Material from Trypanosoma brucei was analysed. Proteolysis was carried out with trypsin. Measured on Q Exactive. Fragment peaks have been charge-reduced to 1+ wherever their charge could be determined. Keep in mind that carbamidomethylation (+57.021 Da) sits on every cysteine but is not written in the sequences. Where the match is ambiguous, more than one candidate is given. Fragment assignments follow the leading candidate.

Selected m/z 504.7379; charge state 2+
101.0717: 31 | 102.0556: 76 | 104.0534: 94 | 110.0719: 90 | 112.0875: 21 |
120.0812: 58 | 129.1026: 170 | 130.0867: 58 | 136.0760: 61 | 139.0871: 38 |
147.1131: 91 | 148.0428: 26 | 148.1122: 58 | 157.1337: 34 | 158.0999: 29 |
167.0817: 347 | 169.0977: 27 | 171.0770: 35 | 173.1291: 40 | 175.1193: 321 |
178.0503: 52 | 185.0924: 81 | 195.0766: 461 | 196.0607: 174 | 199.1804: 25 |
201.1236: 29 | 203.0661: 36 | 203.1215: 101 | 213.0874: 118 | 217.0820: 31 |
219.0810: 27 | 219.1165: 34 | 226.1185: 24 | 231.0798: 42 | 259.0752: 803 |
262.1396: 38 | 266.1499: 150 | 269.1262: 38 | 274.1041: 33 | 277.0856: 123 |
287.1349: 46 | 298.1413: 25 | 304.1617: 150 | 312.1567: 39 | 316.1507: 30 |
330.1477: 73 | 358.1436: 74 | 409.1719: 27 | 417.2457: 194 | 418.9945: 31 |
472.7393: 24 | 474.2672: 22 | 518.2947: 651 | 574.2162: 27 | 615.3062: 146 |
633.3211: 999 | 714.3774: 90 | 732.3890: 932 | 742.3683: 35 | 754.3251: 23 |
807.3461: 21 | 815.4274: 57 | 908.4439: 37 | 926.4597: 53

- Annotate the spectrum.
  y1: 175.1193
y2: 304.1617
y3: 417.2457
y4: 518.2947
y5: 633.3211
y6: 732.3890
b2: 277.0856
y2-NH3: 287.1349
y5-H2O: 615.3062
y6-H2O: 714.3774
y7-CH4SO: 815.4274
b2-CH4SO: 213.0874
b2-H2O: 259.0752
b3-CH4SO: 312.1567
b3-H2O: 358.1436
b5-H2O: 574.2162
a1: 102.0556
precursor-CH4SO^2: 472.7393
int DT: 217.0820
int VDT-H2O: 298.1413
int VDT: 316.1507
imm. M: 104.0534
imm. R-NH3: 112.0875

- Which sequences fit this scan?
  EM[+15.9949]VDTLER, probability 0.99